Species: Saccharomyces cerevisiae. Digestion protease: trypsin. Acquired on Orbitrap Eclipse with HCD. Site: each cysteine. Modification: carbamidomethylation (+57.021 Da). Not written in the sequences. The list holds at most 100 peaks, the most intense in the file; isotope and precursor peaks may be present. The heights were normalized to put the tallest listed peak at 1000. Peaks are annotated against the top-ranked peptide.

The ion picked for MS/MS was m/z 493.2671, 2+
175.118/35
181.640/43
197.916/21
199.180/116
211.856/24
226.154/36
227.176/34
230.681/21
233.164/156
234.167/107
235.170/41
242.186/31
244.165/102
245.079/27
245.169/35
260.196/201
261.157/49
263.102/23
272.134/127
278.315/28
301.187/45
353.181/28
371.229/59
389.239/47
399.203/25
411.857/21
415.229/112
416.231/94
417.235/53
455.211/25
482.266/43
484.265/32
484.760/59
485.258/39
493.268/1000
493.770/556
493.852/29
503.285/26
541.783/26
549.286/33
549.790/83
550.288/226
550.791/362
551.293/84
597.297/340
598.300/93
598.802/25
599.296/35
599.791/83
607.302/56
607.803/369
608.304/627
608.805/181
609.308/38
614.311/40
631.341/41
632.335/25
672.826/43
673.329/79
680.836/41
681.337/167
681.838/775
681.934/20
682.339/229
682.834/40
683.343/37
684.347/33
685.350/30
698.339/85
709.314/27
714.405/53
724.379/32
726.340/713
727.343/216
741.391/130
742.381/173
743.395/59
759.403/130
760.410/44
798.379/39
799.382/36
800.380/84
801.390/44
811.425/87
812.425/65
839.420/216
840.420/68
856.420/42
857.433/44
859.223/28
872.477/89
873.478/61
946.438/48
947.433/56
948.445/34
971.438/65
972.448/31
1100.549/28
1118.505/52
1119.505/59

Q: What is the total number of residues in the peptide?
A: It contains 8 residues.

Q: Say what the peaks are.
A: 260.20 -> y2 +IK, 389.24 -> y3 +E, 714.41 -> y6 +PLD, 272.13 -> b2 +RD, 482.27 -> b4 +PL, 597.30 -> b5 +D, 726.34 -> b6 +E, 839.42 -> b7 +I, 242.19 -> y2-H2O, 371.23 -> y3-H2O, 811.43 -> y7-H2O, 709.31 -> b6-NH3, 484.27 -> precursor-H2O++, 484.76 -> precursor-NH3++, 493.27 -> precursor++, 455.21 -> PLDE internal, 485.26 -> precursor-NH3++ isotope, 493.77 -> precursor++ isotope, 598.30 -> b5 isotope, 727.34 -> b6 isotope, 812.43 -> y7-H2O isotope, 840.42 -> b7 isotope

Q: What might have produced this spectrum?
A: RDPLDEIK
Confidence: secure, 98%

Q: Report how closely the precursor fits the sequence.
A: Calculated m/z: 493.2693; error: -4.4 ppm.

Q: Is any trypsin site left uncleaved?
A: 1 found, after R1.

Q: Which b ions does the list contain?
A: b2, b4, b5, b6 and b7.